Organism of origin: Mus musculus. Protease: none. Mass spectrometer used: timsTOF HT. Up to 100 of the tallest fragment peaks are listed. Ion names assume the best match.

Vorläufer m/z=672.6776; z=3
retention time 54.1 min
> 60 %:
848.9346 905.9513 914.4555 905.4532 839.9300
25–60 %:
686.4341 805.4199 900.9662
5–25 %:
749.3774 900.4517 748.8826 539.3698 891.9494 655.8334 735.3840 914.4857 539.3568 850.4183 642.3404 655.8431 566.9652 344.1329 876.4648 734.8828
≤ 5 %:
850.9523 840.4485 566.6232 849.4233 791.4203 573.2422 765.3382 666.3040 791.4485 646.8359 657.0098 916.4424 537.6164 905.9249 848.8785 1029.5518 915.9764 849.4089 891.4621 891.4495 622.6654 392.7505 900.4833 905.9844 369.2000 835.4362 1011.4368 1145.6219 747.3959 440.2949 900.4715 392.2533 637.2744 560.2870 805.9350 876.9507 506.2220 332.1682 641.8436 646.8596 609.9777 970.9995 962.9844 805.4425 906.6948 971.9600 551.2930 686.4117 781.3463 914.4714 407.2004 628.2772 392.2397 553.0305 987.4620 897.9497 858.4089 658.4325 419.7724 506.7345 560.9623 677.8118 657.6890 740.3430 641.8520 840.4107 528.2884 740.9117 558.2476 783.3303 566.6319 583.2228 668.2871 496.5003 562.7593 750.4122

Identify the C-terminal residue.
G = glycine.

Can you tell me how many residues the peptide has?
18 amino acid residues.

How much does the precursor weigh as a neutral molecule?
2015.011 Da; that is (m/z − 1.00728) times 3.

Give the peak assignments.
y4 407.2004; y9 987.4620; b4 440.2949; b5 +V 539.3698; b6 +F 686.4341; b7++ +P 392.2533; b9 +MD 1029.5518; b12++ +GSH 655.8334; b13++ +W 748.8826; b14++ +L 805.4199; b15++ +S 848.9346; b16++ +M 914.4555; b17++ +L 970.9995; b12-H2O++ 646.8359; b15-H2O++ 839.9300; b15-NH3++ 840.4107; b16-H2O++ 905.4532; b16-NH3++ 905.9513; b13++ 13C 749.3774

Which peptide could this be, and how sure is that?
GRLLVFPMDGSHWLSMLG (prob. 99%)

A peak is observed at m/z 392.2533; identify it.
The ion observed at m/z 392.2533 is b7++. It represents the first 7 residues (GRLLVFP), charge 2+.

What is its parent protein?
UDP-glucuronosyltransferase 1A1 (Ugt1a1, Q63886), residues 30 to 47; the same sequence is also encoded elsewhere (other genes: 1).